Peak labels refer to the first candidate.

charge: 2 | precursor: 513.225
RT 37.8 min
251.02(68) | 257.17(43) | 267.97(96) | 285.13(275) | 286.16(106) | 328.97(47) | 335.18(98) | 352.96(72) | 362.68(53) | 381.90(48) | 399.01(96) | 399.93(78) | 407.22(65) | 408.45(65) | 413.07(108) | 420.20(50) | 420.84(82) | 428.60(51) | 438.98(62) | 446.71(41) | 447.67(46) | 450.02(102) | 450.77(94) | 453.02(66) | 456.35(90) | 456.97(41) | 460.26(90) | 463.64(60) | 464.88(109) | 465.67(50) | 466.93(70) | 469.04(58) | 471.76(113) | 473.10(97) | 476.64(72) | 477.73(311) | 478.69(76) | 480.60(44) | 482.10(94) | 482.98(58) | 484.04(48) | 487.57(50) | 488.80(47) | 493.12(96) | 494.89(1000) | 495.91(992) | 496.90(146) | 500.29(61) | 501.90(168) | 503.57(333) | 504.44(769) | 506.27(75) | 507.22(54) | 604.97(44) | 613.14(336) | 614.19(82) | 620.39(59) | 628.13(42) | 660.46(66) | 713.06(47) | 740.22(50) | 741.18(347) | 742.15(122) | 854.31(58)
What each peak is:
- 335.18: y2 +C[Carbamidomethyl]R
- 450.02: y3 +D
- 613.14: y4 +Y
- 741.18: y5 +Q
- 854.31: y6 +L
- 456.35: y7(2+) +G
- 285.13: b3 +NGL
- 413.07: b4 +Q
- 267.97: b3-NH3
- 257.17: a3
- 504.44: parent-H2O(2+)
- 614.19: y4 iso1
- 742.15: y5 iso1
Peptide: NGLQYDC[Carbamidomethyl]R
Certainty: 99%
Modified residues: carbamidomethylation on C7
Elemental formula: C41H64N14O15S
Bonds covered: 6 of 7
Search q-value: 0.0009
Neutral mass: 1024.435 Da
Residues whose order the peaks leave open: C7-R8

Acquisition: The specimen is from Pieris rapae rapae. The study characterizes the sperm proteome of the Cabbage White butterfly, comparing fertilizing eupyrene sperm with anucleate apyrene sperm. Sperm morphs were separated by panning from wild-caught adult males, pooled three males per biological replicate (six per morph), and analyzed label-free with technical replicates. Sample conditions: health: wild-caught adult male. The proteins had been digested by trypsin. Which instrument and fragmentation? Orbitrap Fusion Lumos and CID. Fragment masses are of low resolution, good to about 0.5 m/z.